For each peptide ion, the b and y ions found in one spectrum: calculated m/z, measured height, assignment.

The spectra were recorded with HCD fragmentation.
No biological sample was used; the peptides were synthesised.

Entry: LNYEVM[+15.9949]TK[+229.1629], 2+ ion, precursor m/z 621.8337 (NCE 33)
228.134/920 = b2, 362.217/230 = y4^2, 376.276/400 = y1,
391.198/300 = b3, 426.739/10 = y5^2, 477.323/750 = y2,
508.270/160 = y6^2, 520.240/200 = b4, 565.292/10 = y7^2,
619.309/40 = b5, 624.359/1000 = y3, 723.427/630 = y4,
766.344/10 = b6, 852.470/290 = y5, 1015.533/110 = y6

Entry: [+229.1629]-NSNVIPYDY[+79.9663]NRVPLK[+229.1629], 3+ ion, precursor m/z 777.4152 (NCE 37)
293.710/60 = y3^2, 343.244/40 = y4^2, 344.213/250 = b1,
376.276/490 = y1, 421.295/60 = y5^2, 431.245/130 = b2,
478.316/70 = y6^2, 489.360/110 = y2, 545.288/460 = b3,
586.413/960 = y3, 599.831/640 = y7^2, 644.357/900 = b4,
657.344/70 = y8^2, 685.481/240 = y4, 738.876/100 = y9^2,
757.441/1000 = b5, 787.402/850 = y10^2, 823.382/160 = b11^2,
843.945/160 = y11^2, 872.917/90 = b12^2, 893.479/70 = y12^2,
977.985/60 = b14^2, 994.016/40 = y14^2, 1132.584/150 = b8,
1573.798/160 = y10

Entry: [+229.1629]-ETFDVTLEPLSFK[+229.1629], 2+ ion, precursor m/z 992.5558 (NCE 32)
359.213/240 = b1, 376.276/290 = y1, 460.260/160 = b2,
523.344/190 = y2, 607.329/120 = b3, 610.376/280 = y3,
722.356/810 = b4, 723.460/20 = y4, 820.513/1000 = y5,
821.424/240 = b5, 922.472/260 = b6, 949.556/240 = y6,
1035.556/210 = b7, 1062.640/140 = y7, 1163.687/250 = y8,
1164.599/570 = b8, 1261.651/30 = b9, 1262.756/220 = y9,
1374.735/50 = b10, 1377.783/70 = y10, 1461.767/20 = b11,
1524.851/50 = y11, 1608.836/20 = b12, 1625.899/70 = y12

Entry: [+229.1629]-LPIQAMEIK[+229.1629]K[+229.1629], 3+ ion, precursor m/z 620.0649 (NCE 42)
343.254/1000 = b1, 367.270/50 = y2^2, 376.276/380 = y1,
423.812/130 = y3^2, 440.307/70 = b2, 488.334/50 = y4^2,
553.391/130 = b3, 553.854/90 = y5^2, 589.373/150 = y6^2,
653.402/240 = y7^2, 681.450/110 = b4, 709.944/100 = y8^2,
733.534/120 = y2, 741.960/10 = b9^2, 752.487/80 = b5,
758.470/450 = y9^2, 846.618/70 = y3, 883.527/20 = b6,
975.660/60 = y4, 1012.570/40 = b7, 1106.701/70 = y5,
1125.654/20 = b8, 1177.738/80 = y6, 1305.797/30 = y7

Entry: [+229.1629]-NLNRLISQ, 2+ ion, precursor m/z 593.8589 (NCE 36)
147.076/533 = y1, 234.108/817 = y2, 344.213/533 = b1,
347.193/200 = y3, 364.224/967 = b4^2, 420.766/383 = b5^2,
457.297/583 = b2, 460.277/33 = y4, 477.308/417 = b6^2,
520.824/650 = b7^2, 571.340/1000 = b3, 616.378/117 = y5,
727.441/150 = b4, 730.421/300 = y6, 840.525/100 = b5,
843.505/400 = y7, 953.609/117 = b6, 1040.641/83 = b7

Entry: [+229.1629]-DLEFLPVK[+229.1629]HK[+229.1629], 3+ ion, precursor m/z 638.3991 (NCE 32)
345.197/330 = b1, 376.276/660 = y1, 435.800/260 = y3^2,
458.281/160 = b2, 513.335/440 = y2, 533.860/1000 = y5^2,
587.324/450 = b3, 590.403/220 = y6^2, 663.937/250 = y7^2,
700.931/480 = b8^2, 728.458/130 = y8^2, 734.392/530 = b4,
769.461/370 = b9^2, 785.000/250 = y9^2, 847.476/800 = b5,
1043.597/80 = b7, 1066.714/310 = y5

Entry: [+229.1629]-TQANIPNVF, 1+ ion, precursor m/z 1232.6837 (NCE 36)
331.218/110 = b1, 459.276/180 = b2, 476.250/20 = y4,
530.314/260 = b3, 644.357/1000 = b4, 757.441/160 = b5,
968.536/30 = b7

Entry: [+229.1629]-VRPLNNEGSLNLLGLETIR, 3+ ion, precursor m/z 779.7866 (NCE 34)
175.119/182 = y1, 389.251/159 = y3, 405.263/23 = b5^2,
462.285/91 = b6^2, 485.340/23 = b2, 518.293/91 = y4,
526.806/227 = b7^2, 555.317/159 = b8^2, 598.833/477 = b9^2,
631.377/68 = y5, 655.375/250 = b10^2, 688.399/659 = y6,
712.396/1000 = b11^2, 768.938/409 = b12^2, 801.483/500 = y7,
825.480/91 = b13^2, 853.991/273 = b14^2, 914.567/227 = y8,
975.055/45 = b16^2, 1028.610/273 = y9, 1109.626/23 = b8,
1141.694/68 = y10, 1196.658/68 = b9, 1228.726/23 = y11,
1285.747/114 = y12, 1309.743/23 = b10, 1423.786/45 = b11

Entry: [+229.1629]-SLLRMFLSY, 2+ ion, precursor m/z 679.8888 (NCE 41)
182.081/531 = y1, 269.113/469 = y2, 317.202/344 = b1,
350.239/688 = b4^2, 415.760/156 = b5^2, 430.286/1000 = b2,
489.294/375 = b6^2, 543.370/750 = b3, 545.836/219 = b7^2,
589.352/312 = b8^2, 699.471/94 = b4, 816.407/156 = y6,
830.512/62 = b5, 929.491/188 = y7, 977.580/188 = b6,
1042.575/312 = y8, 1090.664/62 = b7

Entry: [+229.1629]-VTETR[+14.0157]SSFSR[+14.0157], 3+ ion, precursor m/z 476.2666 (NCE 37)
189.135/340 = y1, 276.167/50 = y2, 329.239/130 = b1,
384.212/20 = y6^2, 415.750/30 = b5^2, 423.235/70 = y3,
430.286/140 = b2, 434.735/1000 = y7^2, 499.257/20 = y8^2,
502.782/50 = b7^2, 510.267/140 = y4, 549.781/120 = y9^2,
559.329/410 = b3, 576.317/60 = b8^2, 597.299/330 = y5,
619.833/100 = b9^2, 660.377/80 = b4

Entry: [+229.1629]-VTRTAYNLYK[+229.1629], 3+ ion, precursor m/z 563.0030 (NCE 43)
293.697/150 = b3^2, 329.239/260 = b1, 344.221/50 = b4^2,
376.276/1000 = y1, 379.740/80 = b5^2, 430.286/150 = b2,
461.271/90 = b6^2, 518.293/530 = b7^2, 539.339/990 = y2,
574.835/130 = b8^2, 586.387/20 = b3, 652.423/410 = y3,
656.367/90 = b9^2, 679.885/80 = y9^2, 687.435/20 = b4,
766.466/490 = y4, 921.536/50 = b6, 929.529/70 = y5,
1000.567/70 = y6, 1035.578/130 = b7, 1101.614/30 = y7,
1148.662/30 = b8, 1311.726/30 = b9